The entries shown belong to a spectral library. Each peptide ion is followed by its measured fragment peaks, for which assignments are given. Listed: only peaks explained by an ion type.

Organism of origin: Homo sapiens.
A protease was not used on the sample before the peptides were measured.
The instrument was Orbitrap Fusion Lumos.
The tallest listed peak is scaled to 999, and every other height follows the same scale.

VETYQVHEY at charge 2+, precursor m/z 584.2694
102.055	30	immonium E
110.072	27	immonium H
136.076	50	immonium Y
182.082	32	y1+
201.124	444	a2+
229.119	364	b2+
237.135	38	int VH
267.110	41	int HE
293.114	45	y2-H2O+
312.156	39	b3-H2O+
330.167	70	b3+
393.178	46	int TYQ
448.184	323	y3+
492.247	33	int TYQV
547.253	149	y4+
657.301	71	y5-H2O+
658.286	60	y5-NH3+
675.312	183	y5+
838.376	289	y6+
921.413	84	y7-H2O+
939.424	999	y7+
1050.456	171	y8-H2O+
1068.466	309	y8+
1167.534	32	precursor+
Certainty: 99%

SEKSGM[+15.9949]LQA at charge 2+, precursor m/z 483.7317
101.071	90	immonium Q
189.088	225	a2+
200.104	125	y2-H2O+
201.088	184	y2-NH3+
217.083	178	b2+
218.114	88	y2+
242.151	69	int LQ
292.097	60	int SGM[+15.9949]
314.172	37	y3-NH3+
405.182	63	int SGM[+15.9949]L
420.192	68	int KSGM[+15.9949]
572.269	316	b6-CH4SO+
618.257	72	b6-H2O+
636.268	999	b6+
685.354	200	b7-CH4SO+
686.386	62	y7-CH4SO+
721.357	452	a7+
731.342	92	b7-H2O+
733.357	111	y7-NH3+
749.352	578	b7+
750.385	192	y7+
813.415	160	b8-CH4SO+
877.411	88	b8+
Certainty: 99%